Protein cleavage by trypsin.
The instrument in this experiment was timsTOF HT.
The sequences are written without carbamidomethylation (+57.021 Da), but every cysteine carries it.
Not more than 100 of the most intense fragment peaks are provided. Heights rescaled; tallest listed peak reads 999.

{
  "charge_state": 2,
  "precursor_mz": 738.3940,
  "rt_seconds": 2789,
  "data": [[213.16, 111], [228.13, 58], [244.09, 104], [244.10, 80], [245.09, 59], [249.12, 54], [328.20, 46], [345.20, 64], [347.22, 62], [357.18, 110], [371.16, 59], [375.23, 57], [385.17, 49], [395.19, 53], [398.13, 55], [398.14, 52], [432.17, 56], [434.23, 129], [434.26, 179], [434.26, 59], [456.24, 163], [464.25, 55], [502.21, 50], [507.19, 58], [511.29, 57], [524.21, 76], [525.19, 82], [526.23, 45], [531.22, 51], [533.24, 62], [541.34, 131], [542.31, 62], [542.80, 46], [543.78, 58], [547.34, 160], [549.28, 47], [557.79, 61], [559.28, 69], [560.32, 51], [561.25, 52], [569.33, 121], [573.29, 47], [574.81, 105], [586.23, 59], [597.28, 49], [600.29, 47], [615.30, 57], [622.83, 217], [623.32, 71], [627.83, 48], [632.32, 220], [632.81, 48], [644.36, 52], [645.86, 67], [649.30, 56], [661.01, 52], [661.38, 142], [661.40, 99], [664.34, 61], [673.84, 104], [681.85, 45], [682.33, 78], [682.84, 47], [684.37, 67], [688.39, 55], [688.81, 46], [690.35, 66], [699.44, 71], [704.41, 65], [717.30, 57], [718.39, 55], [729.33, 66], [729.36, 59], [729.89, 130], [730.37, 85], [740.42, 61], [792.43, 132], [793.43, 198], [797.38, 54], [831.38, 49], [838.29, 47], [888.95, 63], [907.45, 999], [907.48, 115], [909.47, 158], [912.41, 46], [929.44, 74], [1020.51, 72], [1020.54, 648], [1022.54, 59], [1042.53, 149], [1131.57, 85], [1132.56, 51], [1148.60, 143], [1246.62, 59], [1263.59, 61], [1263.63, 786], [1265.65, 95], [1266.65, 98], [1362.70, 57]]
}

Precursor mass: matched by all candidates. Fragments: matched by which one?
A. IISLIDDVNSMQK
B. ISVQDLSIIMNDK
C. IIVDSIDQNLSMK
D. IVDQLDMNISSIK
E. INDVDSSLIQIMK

Best fit: D
b and y ions that find a matching peak: 2 for A, 2 for B, 2 for C, 18 for D and 3 for E.

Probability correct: 99%
Explained peaks: y8 = 907.45, y11 = 1263.63, y9 = 1020.54, y11^2 = 632.32, b4 = 456.24, y5 = 547.34, b9 = 1042.53, y10 = 1148.60, y6 = 661.38, y7 = 792.43, a5 = 541.34, p-NH3^2 = 729.89, b5 = 569.33, b2 = 213.16, int. DQL = 357.18, y10^2 = 574.81, y10-NH3 = 1131.57, b8 = 929.44, y11-H2O^2 = 623.32, b6 = 684.37, y4 = 434.26, y12 = 1362.70, b7-H2O = 797.38, y6-NH3 = 644.36, b8-NH3 = 912.41, y12^2 = 681.85